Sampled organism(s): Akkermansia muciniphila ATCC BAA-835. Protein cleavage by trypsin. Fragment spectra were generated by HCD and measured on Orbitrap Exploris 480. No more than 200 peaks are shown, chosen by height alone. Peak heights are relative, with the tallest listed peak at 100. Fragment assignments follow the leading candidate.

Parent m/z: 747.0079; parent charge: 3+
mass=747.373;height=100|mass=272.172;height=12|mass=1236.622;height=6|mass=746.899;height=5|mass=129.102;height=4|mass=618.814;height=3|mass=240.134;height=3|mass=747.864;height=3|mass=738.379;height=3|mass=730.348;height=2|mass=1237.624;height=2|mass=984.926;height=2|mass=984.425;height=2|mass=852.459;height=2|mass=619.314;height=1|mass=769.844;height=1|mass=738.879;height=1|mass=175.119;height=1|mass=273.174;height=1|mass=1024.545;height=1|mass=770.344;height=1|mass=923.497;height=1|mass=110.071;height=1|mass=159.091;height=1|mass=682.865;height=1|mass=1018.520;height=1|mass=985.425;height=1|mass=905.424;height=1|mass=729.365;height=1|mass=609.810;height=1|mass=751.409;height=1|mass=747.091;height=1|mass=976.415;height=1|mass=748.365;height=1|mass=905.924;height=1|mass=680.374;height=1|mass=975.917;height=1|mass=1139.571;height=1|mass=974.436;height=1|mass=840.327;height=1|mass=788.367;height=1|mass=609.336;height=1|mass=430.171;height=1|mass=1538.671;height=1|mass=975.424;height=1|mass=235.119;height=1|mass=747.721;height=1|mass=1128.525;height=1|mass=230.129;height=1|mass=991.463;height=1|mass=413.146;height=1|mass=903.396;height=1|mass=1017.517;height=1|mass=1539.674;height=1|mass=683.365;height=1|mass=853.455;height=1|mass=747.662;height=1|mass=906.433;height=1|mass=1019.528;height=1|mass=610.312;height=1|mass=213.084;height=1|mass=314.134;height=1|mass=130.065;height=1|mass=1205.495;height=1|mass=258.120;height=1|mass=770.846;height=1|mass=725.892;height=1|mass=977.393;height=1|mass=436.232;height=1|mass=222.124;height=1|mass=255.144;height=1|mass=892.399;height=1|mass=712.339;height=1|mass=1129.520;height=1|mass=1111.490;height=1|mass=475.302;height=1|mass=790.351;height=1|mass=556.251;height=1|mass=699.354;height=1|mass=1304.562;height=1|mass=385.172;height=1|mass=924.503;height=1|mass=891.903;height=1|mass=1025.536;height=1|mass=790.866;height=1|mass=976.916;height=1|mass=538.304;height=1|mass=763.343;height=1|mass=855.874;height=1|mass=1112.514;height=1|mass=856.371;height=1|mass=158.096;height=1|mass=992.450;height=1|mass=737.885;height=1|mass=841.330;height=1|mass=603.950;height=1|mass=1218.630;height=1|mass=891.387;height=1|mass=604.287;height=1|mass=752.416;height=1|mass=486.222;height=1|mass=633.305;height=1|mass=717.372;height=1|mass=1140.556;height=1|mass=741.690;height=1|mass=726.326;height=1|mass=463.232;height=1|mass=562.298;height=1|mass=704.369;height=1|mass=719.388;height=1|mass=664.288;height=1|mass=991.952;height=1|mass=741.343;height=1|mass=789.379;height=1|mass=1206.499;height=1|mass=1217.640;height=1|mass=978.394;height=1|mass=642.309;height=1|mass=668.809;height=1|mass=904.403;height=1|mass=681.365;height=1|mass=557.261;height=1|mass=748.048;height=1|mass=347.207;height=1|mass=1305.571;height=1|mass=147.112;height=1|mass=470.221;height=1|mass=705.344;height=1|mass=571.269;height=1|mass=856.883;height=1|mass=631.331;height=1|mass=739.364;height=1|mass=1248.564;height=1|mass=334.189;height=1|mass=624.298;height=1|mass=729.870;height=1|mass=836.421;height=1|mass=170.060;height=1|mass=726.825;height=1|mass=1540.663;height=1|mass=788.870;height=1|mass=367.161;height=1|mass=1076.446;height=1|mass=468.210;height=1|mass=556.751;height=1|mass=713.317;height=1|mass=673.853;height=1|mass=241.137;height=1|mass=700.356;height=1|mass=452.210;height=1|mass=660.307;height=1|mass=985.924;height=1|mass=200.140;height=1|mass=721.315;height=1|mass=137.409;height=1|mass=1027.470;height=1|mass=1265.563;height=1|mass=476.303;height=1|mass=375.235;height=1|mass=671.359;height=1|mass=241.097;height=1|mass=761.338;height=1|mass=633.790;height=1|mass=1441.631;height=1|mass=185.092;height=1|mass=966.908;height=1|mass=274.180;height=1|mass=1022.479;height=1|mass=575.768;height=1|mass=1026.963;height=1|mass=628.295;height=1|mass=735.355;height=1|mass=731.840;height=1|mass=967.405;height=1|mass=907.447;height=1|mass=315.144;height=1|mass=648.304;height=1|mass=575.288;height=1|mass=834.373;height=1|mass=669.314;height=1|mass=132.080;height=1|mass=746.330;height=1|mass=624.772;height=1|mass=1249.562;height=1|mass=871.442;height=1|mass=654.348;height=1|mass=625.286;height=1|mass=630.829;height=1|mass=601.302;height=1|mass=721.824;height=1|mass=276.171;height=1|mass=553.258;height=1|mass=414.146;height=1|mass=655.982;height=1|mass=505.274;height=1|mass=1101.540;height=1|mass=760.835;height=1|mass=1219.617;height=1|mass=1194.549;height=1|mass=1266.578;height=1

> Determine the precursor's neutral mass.
2238.002 Da, where the mass equals 3 times (m/z − 1.00728).

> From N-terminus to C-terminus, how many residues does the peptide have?
A total of 20 residues.

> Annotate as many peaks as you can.
175.119 is y1 +R, 272.172 is y2 +P, 660.307 is y5 +SWD, 788.367 is y7 +GA, 903.396 is y8 +D, 974.436 is y9 +A, 1111.490 is y10 +H, 556.251 is y10^2+, 1248.564 is y11 +H, 624.772 is y11^2+, 905.424 is y16^2+, 1026.963 is y19^2+ +AGD, 258.120 is b2 +WA, 315.144 is b3 +G, 430.171 is b4 +D, 664.288 is b6 +PH, 763.343 is b7 +V, 991.463 is b9 +EV, 1128.525 is b10 +H, 668.809 is b12^2+ +HA, 726.326 is b13^2+ +D, 790.351 is b15^2+ +GA, 984.425 is b18^2+ +SWD, 158.096 is y1-NH3, 255.144 is y2-NH3, 624.298 is b11-H2O^2+, 975.424 is b18-H2O^2+, 230.129 is a2, 735.355 is a7, 334.189 is int. PHV, 463.232 is int. PHVE, 562.298 is int. PHVEV, 699.354 is int. PHVEVH, 110.071 is immonium H, 159.091 is immonium W, 273.174 is y2 isotope, 274.180 is y2 2nd isotope, 556.751 is y10^2+ isotope, 669.314 is b12^2+ isotope, 700.356 is int. PHVEVH isotope, 726.825 is b13^2+ isotope, 904.403 is y8 isotope, 905.924 is y16^2+ isotope, 906.433 is y16^2+ 2nd isotope, 975.917 is b18-H2O^2+ isotope, 976.415 is b18-H2O^2+ 2nd isotope, 976.916 is b18-H2O^2+ 3rd isotope, 984.926 is b18^2+ isotope, 985.425 is b18^2+ 2nd isotope, 985.924 is b18^2+ 3rd isotope, 1027.470 is y19^2+ isotope, 1129.520 is b10 isotope, 1249.562 is y11 isotope

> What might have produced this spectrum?
WAGDPHVEVHHADGASWDPR
Match probability: 0.99
Alternatives: none close

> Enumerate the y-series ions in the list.
y1, y2, y5, y7, y8, y9, y10, y11, y16 and y19.